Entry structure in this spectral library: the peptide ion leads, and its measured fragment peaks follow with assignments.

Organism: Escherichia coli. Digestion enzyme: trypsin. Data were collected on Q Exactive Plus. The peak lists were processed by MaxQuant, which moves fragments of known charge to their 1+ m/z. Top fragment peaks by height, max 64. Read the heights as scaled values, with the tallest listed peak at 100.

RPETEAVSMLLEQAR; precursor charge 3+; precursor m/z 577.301
104.053 10 Imm-M
110.071 5
112.888 5
120.061 4
120.081 52
127.637 4
129.102 11
136.075 13
147.112 5
152.086 5
158.517 16
175.119 6 y1+
185.165 34
200.140 7
213.158 5
216.846 6
219.078 5
219.149 26
221.082 5
239.095 30
247.144 9
249.123 5
261.972 33
262.151 22
274.119 7
285.009 8
288.811 5
299.061 16
302.112 14
344.974 5
355.069 100
373.079 5
408.428 5
410.226 5
421.063 7
427.220 8
435.717 5 b8++
488.683 5
503.255 34 y4+
541.820 5
583.318 6
587.961 5
590.311 6
616.341 64 y5+
634.050 6
684.329 29 b6+
689.374 9
692.778 5
729.427 22 y6+
755.411 6
852.427 34 b8-H2O+
870.430 14 b8+
942.281 56
947.498 11 y8+
1001.472 7 b9+
Match confidence: 99%

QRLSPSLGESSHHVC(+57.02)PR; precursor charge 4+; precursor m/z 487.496
110.072 4 Imm-H
112.051 1
129.102 2
152.057 2
167.081 1
255.145 1 y2-NH3+
272.172 3 y2+
277.674 2
282.667 2 b5-H2O++
291.672 3 b5++
312.679 3
326.182 4 b6-H2O++
334.668 5 y5++
364.167 1
368.727 2
389.177 2 y10+++
426.871 2 y11+++
432.202 6 y3+
467.271 4 b4-H2O+
483.493 1
485.283 18 b4+
531.270 10 y4+
545.745 3 y9-H2O++
635.249 2
651.355 17 b6-H2O+
668.329 12 y5+
669.368 36 b6+
674.315 1 y12-H2O++
782.449 1 b7+
805.388 6 y6+
892.418 3 y7+
979.450 19 y8+
1108.498 7 y9+
1147.500 3 y10-H2O+
1165.516 100 y10+
1278.601 23 y11+
1365.631 12 y12+
Match confidence: 90%
Competing matches: RQLSPSLGESSHHVC(+57.02)PR (5%)